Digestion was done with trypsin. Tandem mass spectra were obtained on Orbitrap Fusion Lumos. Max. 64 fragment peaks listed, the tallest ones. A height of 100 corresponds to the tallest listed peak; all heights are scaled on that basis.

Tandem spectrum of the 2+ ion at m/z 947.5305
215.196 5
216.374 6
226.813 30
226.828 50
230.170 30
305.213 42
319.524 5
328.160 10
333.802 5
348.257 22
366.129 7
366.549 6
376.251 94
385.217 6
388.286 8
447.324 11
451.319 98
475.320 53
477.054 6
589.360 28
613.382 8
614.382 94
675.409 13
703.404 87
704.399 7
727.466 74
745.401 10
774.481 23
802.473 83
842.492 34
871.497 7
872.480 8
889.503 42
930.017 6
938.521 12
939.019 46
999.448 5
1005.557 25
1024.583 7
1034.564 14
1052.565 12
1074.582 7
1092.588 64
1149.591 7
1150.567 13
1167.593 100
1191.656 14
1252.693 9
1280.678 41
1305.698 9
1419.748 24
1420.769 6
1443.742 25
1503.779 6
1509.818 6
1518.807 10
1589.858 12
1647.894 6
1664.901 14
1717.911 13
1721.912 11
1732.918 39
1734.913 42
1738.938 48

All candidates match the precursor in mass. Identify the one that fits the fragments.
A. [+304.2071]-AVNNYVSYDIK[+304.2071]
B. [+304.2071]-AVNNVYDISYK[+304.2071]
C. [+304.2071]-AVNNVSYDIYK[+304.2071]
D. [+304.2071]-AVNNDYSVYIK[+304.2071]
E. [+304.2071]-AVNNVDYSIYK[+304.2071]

C = [+304.2071]-AVNNVSYDIYK[+304.2071]. Count of matched b and y ions: 12 for A, 14 for B, 20 for C, 12 for D and 16 for E.

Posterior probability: 0.99
Explained peaks: 451.319 (y1), 614.382 (y2), 727.466 (y3), 842.492 (y4), 1005.557 (y5), 1092.588 (y6), 1191.656 (y7), 1305.698 (y8), 1419.748 (y9), 1518.807 (y10), 376.251 (b1), 475.320 (b2), 589.360 (b3), 703.404 (b4), 802.473 (b5), 889.503 (b6), 1052.565 (b7), 1167.593 (b8), 1280.678 (b9), 1443.742 (b10), 1074.582 (y6-H2O), 871.497 (b6-H2O), 872.480 (b6-NH3), 1034.564 (b7-H2O), 1149.591 (b8-H2O), 1150.567 (b8-NH3), 348.257 (a1), 447.324 (a2), 675.409 (a4), 774.481 (a5), 938.521 (precursor-H2O++), 939.019 (precursor-NH3++), 328.160 (internal VNN), 366.129 (internal SYD), 305.213 (tag ion)